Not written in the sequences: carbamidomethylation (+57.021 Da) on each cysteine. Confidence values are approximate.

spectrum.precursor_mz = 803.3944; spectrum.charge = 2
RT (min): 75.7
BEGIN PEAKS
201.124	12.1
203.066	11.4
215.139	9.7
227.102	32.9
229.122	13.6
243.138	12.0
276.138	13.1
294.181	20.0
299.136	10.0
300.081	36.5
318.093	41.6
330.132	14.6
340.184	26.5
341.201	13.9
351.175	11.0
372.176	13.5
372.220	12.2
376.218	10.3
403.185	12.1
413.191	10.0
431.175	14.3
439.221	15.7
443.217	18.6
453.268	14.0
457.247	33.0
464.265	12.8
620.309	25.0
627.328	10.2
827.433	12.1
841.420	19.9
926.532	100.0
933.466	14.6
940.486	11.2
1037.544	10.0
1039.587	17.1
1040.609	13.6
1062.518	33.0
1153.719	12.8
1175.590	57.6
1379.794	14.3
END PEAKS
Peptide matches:
1) DSDIIEEAIYYFK, 0.90
PTMs: none | Chemical formula: C75H108N14O25 | Mass error: +8.2 ppm | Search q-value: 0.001 | Precursor neutral mass: 1604.774 Da
Annotation: 294.181 [y2], 457.247 [y3], 620.309 [y4], 933.466 [y7], 1062.518 [y8], 1175.590 [y9], 203.066 [b2], 318.093 [b3], 431.175 [b4], 300.081 [b3-H2O], 403.185 [a4], 372.176 [internal IEE]

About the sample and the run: Origin (species): Oncorhynchus mykiss. Conditions of this sample: material: posterior intestinal mucosa; treatment: Yersinia ruckeri biotype 2 (A7959-11) bath exposure; time: 3 days post exposure; extract: FASP tryptic digest. For digestion, trypsin was used. Spectra from TripleTOF 5600.